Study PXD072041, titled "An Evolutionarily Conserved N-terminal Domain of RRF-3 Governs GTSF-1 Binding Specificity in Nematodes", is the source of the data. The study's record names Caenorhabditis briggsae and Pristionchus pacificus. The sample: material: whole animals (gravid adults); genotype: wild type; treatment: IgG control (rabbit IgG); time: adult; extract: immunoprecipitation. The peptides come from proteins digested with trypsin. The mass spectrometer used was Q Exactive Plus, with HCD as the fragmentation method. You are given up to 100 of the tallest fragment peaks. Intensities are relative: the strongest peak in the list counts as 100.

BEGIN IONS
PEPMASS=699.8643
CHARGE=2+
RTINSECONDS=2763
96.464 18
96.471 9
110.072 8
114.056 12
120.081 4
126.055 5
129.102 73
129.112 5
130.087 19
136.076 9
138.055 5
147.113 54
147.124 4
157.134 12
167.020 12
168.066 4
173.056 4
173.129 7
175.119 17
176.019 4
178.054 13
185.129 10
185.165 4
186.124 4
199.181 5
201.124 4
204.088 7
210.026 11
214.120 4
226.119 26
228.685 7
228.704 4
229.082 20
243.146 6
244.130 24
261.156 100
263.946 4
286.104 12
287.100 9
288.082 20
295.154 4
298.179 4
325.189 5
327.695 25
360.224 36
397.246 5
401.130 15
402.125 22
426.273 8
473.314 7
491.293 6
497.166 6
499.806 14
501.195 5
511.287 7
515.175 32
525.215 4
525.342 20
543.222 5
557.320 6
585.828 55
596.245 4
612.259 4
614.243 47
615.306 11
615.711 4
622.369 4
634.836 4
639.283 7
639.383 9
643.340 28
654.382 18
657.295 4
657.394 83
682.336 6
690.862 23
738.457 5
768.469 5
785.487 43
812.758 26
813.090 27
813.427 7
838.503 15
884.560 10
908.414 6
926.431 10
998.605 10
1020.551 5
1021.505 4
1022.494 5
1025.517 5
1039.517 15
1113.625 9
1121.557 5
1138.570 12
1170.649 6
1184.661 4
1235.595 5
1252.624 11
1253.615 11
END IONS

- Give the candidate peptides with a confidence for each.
  [Acetyl]-ADGDNVKPSIVNK
Probability correct: 0.99
Alternatives: none in contention

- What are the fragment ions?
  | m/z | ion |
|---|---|
| 114.056 | b1 |
| 129.102 | y1-H2O |
| 130.087 | y1-NH3 |
| 147.113 | y1 |
| 173.056 | int(DG) |
| 173.129 | int(SI-CO) |
| 186.124 | int(NV-CO) |
| 201.124 | int(SI) |
| 214.120 | int(NV) |
| 229.082 | b2 |
| 243.146 | y2-H2O |
| 244.130 | y2-NH3 |
| 261.156 | y2 |
| 286.104 | b3 |
| 287.100 | int(GDN) |
| 288.082 | int(DGD) |
| 298.179 | int(PSI) |
| 360.224 | y3 |
| 397.246 | int(PSIV) |
| 401.130 | b4 |
| 402.125 | int(DGDN) |
| 426.273 | int(KPSI) |
| 473.314 | y4 |
| 491.293 | y9-NH3^2 |
| 497.166 | b5-H2O |
| 499.806 | y9^2 |
| 511.287 | int(PSIVN) |
| 515.175 | b5 |
| 557.320 | y10^2 |
| 585.828 | y11^2 |
| 614.243 | b6 |
| 634.836 | y12-NH3^2 |
| 639.383 | y6-H2O |
| 643.340 | y12^2 |
| 657.394 | y6 |
| 690.862 | prec-H2O^2 |
| 768.469 | y7-NH3 |
| 785.487 | y7 |
| 884.560 | y8 |
| 908.414 | b9-H2O |
| 926.431 | b9 |
| 998.605 | y9 |
| 1021.505 | b10-H2O |
| 1022.494 | b10-NH3 |
| 1039.517 | b10 |
| 1113.625 | y10 |
| 1121.557 | b11-NH3 |
| 1138.570 | b11 |
| 1170.649 | y11 |
| 1235.595 | b12-NH3 |
| 1252.624 | b12 |

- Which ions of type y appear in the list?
  y1, y2, y3, y4, y6, y7, y8, y9, y10, y11 and y12.

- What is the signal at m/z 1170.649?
  The ion at m/z 1170.649 is y11, corresponding to the last 11 residues (GDNVKPSIVNK), charge 1+.

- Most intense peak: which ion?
  The ion y2 accounts for m/z 261.156: the last 2 residues (NK), charge 1+.

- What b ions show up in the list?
  b1, b2, b3, b4, b5, b6, b9, b10, b11 and b12.